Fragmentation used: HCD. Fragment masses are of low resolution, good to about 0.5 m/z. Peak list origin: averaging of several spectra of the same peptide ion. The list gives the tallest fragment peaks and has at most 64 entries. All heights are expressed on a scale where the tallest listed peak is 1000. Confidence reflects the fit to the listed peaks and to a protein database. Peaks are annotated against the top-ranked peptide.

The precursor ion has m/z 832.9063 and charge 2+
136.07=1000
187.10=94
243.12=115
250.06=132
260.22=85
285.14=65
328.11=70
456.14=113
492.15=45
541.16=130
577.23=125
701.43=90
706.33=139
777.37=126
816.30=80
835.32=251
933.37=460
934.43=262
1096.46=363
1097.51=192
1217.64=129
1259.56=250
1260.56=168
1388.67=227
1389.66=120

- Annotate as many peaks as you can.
  y2 +LK 260.22; y5 +ETS 577.23; y6 +E 706.33; y7 +A 777.37; y9 +VG 933.37; y10 +Y 1096.46; y11 +Y 1259.56; y12 +E 1388.67; b10 1217.64; y2-NH3 243.12; y8-H2O 816.30; a4 541.16; y9 13C 934.43; y10 13C 1097.51; y11 13C 1260.56; y12 13C 1389.66

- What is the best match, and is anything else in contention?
    YLEYYVGAEETSLK	confident, 99%

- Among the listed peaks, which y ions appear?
  y2, y5, y6, y7, y9, y10, y11 and y12.